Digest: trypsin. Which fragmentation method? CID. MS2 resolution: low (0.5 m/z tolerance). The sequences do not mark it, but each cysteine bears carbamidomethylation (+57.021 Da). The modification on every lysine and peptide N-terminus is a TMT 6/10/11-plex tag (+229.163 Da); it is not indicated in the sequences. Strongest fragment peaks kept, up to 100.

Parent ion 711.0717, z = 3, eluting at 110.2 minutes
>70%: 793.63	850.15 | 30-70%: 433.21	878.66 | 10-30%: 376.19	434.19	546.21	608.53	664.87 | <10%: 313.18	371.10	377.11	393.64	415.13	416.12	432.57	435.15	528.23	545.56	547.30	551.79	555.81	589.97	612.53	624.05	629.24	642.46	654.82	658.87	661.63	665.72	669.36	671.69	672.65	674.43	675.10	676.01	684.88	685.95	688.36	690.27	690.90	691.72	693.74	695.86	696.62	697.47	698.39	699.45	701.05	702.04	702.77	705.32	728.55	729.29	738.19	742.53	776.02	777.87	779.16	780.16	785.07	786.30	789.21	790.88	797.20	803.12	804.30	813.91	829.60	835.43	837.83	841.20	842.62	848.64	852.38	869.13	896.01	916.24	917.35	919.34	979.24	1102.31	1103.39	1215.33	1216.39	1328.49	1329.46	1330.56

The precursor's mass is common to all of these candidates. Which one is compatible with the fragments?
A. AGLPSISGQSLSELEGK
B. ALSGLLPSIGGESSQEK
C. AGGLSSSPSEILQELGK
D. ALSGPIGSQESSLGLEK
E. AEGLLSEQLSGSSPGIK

Option C: AGGLSSSPSEILQELGK.

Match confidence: high
Peak labels:
| m/z | ion |
|---|---|
| 376.19 | y1 |
| 377.11 | y1 M+1 |
| 433.21 | y2 |
| 434.19 | y2 M+1 |
| 546.21 | y3 |
| 547.30 | y3 M+1 |
| 608.53 | b11^2 |
| 664.87 | b12^2 |
| 675.10 | y4 |
| 793.63 | b14^2 |
| 850.15 | b15^2 |
| 878.66 | b16^2 |
| 1215.33 | b11 |
| 1328.49 | b12 |